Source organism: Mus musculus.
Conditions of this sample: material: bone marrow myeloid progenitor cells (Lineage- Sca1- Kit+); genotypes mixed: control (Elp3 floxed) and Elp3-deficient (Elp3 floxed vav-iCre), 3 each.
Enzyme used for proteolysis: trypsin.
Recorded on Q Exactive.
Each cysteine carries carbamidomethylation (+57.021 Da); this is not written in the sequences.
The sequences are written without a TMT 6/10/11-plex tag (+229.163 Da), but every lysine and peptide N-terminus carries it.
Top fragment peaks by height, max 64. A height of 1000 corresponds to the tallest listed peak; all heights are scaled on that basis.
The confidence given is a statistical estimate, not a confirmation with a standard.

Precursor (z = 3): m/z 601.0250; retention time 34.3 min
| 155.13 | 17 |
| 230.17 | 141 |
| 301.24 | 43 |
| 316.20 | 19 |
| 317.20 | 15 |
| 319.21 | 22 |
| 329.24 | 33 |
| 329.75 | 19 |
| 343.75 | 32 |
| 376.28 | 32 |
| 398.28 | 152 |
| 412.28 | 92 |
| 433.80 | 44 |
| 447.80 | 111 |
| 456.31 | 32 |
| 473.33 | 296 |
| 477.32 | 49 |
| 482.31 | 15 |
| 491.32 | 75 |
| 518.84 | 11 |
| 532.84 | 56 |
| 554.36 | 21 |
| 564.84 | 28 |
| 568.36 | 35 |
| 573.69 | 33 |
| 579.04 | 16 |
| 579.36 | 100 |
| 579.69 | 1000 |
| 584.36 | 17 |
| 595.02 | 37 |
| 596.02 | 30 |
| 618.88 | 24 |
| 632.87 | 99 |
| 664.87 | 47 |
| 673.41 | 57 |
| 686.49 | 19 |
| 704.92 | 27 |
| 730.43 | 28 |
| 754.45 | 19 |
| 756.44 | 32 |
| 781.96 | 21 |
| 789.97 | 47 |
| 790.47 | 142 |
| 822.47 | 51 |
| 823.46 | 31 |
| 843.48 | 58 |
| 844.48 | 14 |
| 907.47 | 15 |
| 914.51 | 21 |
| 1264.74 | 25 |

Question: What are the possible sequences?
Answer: VKHASM[Oxidation]AEPK
Conf.: confident
Other contenders: n/a

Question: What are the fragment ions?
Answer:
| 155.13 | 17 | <?>
| 230.17 | 141 | <whole tag>
| 301.24 | 43 | <a1>
| 316.20 | 19 | <?>
| 317.20 | 15 | <?>
| 319.21 | 22 | <?>
| 329.24 | 33 | <b1>
| 329.75 | 19 | <?>
| 343.75 | 32 | <b2^2+>
| 376.28 | 32 | <y1>
| 398.28 | 152 | <?>
| 412.28 | 92 | <b3^2+>
| 433.80 | 44 | <?>
| 447.80 | 111 | <b4^2+>
| 456.31 | 32 | <?>
| 473.33 | 296 | <y2>
| 477.32 | 49 | <?>
| 482.31 | 15 | <b5-H2O^2+>
| 491.32 | 75 | <b5^2+>
| 518.84 | 11 | <?>
| 532.84 | 56 | <?>
| 554.36 | 21 | <?>
| 564.84 | 28 | <b6^2+>
| 568.36 | 35 | <?>
| 573.69 | 33 | <?>
| 579.04 | 16 | <?>
| 579.36 | 100 | <?>
| 579.69 | 1000 | <precursor-CH4SO^3+>
| 584.36 | 17 | <y3-H2O>
| 595.02 | 37 | <precursor-H2O^3+>
| 596.02 | 30 | <?>
| 618.88 | 24 | <?>
| 632.87 | 99 | <?>
| 664.87 | 47 | <b8^2+>
| 673.41 | 57 | <y4>
| 686.49 | 19 | <b2>
| 704.92 | 27 | <?>
| 730.43 | 28 | <?>
| 754.45 | 19 | <?>
| 756.44 | 32 | <y5-CH4SO>
| 781.96 | 21 | <?>
| 789.97 | 47 | <?>
| 790.47 | 142 | <?>
| 822.47 | 51 | <?>
| 823.46 | 31 | <?>
| 843.48 | 58 | <?>
| 844.48 | 14 | <?>
| 907.47 | 15 | <y6>
| 914.51 | 21 | <y7-CH4SO>
| 1264.74 | 25 | <b8-CH4SO>

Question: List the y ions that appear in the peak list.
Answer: y1, y2, y4 and y6.

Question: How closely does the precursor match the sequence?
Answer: The calculated m/z is 601.0252, so the error is -0.3 ppm.